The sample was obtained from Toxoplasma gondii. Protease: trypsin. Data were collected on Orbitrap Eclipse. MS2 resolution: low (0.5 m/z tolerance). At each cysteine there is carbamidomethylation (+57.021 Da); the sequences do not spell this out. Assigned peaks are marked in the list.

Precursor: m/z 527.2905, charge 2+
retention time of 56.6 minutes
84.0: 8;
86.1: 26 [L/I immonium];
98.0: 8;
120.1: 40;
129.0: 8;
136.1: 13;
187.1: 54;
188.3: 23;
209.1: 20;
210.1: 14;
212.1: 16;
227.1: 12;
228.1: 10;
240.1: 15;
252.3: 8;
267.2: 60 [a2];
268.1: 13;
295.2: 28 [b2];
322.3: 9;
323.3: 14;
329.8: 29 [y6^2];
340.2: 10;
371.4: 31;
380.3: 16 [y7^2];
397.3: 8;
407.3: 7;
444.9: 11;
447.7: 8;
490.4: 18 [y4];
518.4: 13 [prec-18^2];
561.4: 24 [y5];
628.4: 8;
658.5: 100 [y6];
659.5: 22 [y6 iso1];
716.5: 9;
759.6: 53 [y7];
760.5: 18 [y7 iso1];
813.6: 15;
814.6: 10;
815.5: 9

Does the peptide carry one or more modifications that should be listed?
No modification to report.

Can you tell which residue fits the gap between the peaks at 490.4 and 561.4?
Gap: 71.0 | Match: alanine (A) | Residue mass: 71.0

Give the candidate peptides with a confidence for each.
FFTPATLTR
Reliability: strong